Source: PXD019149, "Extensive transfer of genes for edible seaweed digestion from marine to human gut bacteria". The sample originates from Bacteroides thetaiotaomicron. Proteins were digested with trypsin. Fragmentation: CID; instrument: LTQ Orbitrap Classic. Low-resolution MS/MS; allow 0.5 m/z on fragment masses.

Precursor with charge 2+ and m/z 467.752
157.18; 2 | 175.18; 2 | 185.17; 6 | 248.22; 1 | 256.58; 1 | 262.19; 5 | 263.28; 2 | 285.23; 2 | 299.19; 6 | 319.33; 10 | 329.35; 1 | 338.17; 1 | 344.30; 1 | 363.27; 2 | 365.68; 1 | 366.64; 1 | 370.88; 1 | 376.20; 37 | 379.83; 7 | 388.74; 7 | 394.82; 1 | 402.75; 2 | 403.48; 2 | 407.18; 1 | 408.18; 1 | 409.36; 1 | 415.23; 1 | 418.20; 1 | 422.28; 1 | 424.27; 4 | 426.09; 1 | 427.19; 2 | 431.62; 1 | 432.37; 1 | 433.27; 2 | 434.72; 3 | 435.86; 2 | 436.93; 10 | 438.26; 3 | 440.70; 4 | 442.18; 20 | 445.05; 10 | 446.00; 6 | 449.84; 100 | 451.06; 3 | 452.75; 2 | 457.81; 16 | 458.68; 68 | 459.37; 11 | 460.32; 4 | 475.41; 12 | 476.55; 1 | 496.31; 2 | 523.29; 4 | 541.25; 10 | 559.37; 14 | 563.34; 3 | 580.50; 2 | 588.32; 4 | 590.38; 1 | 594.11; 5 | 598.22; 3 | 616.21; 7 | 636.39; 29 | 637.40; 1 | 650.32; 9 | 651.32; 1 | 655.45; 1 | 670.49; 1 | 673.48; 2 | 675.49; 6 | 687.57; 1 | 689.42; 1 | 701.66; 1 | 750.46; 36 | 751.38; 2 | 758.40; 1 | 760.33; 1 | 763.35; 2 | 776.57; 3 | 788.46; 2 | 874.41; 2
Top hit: GTTSLVGGSR (confidence 99%)
PTMs: none | Elemental formula: C37H67N13O15 | Precursor neutral mass: 933.489 Da | Order not shown by the fragments: G1-T2, S4-L5, S9-R10
Peak labels:
y2: 262.19
y3: 319.33
y4: 376.20
y5: 475.41
y7: 675.49
y8: 776.57
y8++: 388.74
b6: 559.37
b7: 616.21
y1-H2O: 157.18
b5-H2O: 442.18
b6-H2O: 541.25
b7-H2O: 598.22
precursor-H2O++: 458.68
y5 M+1: 476.55